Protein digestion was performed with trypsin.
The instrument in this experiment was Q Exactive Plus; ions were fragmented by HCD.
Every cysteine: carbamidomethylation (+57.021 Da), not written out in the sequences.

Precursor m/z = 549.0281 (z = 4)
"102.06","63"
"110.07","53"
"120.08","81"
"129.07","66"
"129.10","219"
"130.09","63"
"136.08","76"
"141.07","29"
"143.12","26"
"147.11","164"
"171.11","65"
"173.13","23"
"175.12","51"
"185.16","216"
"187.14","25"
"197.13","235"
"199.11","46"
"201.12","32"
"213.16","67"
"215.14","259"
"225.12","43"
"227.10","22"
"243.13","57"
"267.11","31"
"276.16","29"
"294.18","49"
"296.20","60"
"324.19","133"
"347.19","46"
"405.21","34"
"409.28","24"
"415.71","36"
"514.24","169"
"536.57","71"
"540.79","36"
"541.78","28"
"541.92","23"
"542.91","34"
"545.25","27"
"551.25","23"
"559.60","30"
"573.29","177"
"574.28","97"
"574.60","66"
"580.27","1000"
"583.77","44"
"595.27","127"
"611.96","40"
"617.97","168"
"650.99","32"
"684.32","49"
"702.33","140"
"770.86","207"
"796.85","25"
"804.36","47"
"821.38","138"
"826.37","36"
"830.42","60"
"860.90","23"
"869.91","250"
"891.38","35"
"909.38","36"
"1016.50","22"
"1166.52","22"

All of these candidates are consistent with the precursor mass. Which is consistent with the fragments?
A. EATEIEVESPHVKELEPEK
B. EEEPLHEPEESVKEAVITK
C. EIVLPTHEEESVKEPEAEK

(C)

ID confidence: 99%
Peaks accounted for:
a(1): 102.06
imm. H: 110.07
y(1)-H2O: 129.10
y(1)-NH3: 130.09
y(1): 147.11
internal-PT-CO: 171.11
internal-IV-CO: 185.16
internal-PT: 199.11
internal-IV: 213.16
a(2): 215.14
b(2)-H2O: 225.12
internal-EP: 227.10
b(2): 243.13
internal-HE: 267.11
y(2): 276.16
b(3)-H2O: 324.19
y(3): 347.19
y(7) 2+: 415.71
y(13) 3+: 514.24
y(5): 573.29
y(15) 3+: 580.27
y(16) 3+: 617.97
y(17) 3+: 650.99
y(6)-H2O: 684.32
y(6): 702.33
y(13) 2+: 770.86
y(14) 2+: 821.38
y(7): 830.42
y(15)-H2O 2+: 860.90
y(15) 2+: 869.91